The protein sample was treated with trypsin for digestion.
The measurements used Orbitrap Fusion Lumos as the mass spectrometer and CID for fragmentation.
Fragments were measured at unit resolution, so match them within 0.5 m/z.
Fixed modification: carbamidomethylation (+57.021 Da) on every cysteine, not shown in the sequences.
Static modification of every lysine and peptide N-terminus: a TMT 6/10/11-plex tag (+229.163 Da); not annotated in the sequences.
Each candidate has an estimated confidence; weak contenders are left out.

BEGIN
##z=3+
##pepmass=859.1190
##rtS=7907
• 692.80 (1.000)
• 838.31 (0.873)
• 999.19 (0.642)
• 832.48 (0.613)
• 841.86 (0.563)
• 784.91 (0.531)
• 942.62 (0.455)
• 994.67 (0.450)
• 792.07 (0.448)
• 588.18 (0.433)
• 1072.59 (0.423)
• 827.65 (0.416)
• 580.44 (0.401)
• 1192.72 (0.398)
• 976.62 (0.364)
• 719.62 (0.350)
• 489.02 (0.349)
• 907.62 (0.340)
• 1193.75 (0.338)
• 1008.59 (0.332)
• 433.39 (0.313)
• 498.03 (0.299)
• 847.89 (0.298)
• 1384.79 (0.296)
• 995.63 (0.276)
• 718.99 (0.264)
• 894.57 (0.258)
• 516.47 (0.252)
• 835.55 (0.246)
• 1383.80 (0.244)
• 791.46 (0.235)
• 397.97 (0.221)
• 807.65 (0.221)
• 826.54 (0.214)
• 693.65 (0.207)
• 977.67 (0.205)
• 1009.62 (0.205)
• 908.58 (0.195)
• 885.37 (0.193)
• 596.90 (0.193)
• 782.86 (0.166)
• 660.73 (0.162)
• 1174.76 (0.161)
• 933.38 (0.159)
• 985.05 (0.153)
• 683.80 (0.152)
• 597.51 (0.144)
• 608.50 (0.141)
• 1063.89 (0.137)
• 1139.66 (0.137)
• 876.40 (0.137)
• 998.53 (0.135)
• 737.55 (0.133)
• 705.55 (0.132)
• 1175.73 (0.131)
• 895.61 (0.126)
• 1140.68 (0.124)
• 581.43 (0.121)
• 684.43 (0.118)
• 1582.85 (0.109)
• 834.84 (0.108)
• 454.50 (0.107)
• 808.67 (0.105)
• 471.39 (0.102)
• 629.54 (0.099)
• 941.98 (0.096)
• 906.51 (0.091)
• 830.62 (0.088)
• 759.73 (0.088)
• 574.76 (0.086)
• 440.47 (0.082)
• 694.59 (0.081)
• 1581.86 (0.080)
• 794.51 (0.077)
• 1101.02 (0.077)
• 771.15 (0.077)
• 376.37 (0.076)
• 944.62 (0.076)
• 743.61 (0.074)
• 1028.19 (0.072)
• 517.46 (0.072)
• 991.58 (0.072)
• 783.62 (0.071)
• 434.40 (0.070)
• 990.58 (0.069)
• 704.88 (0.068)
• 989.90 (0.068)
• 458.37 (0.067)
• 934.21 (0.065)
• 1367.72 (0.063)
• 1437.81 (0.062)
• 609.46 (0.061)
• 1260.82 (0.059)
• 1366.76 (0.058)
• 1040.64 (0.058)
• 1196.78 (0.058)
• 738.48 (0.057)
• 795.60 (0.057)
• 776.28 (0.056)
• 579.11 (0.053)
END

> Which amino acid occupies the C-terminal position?
Lysine (K).

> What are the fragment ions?
y10++ at 692.80; b14-H2O++ at 832.48; b14++ at 841.86; b13++ at 784.91; b8 at 994.67; y3 at 580.44; b10 at 1192.72; b8-H2O at 976.62; b7 at 907.62; b10 isotope at 1193.75; y7 at 1008.59; y2 at 433.39; b8++ at 498.03; b8 isotope at 995.63; b12++ at 718.99; y6 at 894.57; y10 at 1383.80; y12++ at 791.46; b6++ at 397.97; y5 at 807.65; b8-H2O isotope at 977.67; y7 isotope at 1009.62; b7 isotope at 908.58; b15++ at 885.37; b10++ at 596.90; b10-H2O at 1174.76; b4 at 608.50; y8 at 1139.66; b17++ at 998.53; b5 at 737.55; b10-H2O isotope at 1175.73; y6 isotope at 895.61; y8 isotope at 1140.68; y3 isotope at 581.43; b7++ at 454.50; y5 isotope at 808.67; b3 at 471.39; b16++ at 941.98; y12 at 1581.86; b6 at 794.51; y1 at 376.37; y7-NH3 at 991.58; y2 isotope at 434.40; y7-H2O at 990.58; b4 isotope at 609.46; y10-NH3 at 1366.76; b5 isotope at 738.48

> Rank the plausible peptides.
LGAHEGLSPTPFMNSNLM(ox)GK (confident)

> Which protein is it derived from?
Transcription factor 12 (TCF12, Q99081), residues 91 to 110.

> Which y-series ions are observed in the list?
y1, y2, y3, y5, y6, y7, y8, y10 and y12.

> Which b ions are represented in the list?
b3, b4, b5, b6, b7, b8, b10, b12, b13, b14, b15, b16 and b17.

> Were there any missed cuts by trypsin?
No missed sites.